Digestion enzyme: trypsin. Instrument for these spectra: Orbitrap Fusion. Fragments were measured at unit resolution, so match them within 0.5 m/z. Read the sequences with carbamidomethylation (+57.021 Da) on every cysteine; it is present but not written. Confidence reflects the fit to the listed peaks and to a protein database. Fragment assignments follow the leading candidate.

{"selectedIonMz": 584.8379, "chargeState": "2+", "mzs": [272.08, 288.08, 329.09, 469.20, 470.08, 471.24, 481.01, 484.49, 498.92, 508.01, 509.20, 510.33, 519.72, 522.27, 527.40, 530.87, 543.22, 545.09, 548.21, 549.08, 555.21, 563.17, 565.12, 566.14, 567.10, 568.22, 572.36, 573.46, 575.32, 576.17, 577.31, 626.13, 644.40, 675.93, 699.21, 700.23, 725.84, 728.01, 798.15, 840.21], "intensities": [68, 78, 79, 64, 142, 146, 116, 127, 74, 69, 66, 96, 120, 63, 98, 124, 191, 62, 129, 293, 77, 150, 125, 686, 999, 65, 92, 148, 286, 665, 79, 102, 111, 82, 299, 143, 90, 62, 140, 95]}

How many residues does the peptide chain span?
Residue count: 12.

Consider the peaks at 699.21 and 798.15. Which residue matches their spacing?
Observed 98.94, residue mass 99.07, matched to valine (V).

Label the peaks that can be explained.
329.09 = y3 | 470.08 = b5 | 543.22 = y5 | 626.13 = b7 | 699.21 = y7 | 700.23 = y7 M+1 | 798.15 = y8 | 840.21 = b9

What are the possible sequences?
{"LADAVGVTLGPR": "99%"}

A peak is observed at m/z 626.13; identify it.
At m/z 626.13: b7, corresponding to the first 7 residues (LADAVGV), charge 1+.

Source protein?
Uncharacterized protein (KP509_03G036700, A0A8T2UYU1), residues 84 to 95 (other genes whose proteins hold it: 2).

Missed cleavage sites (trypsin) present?
The peptide contains none.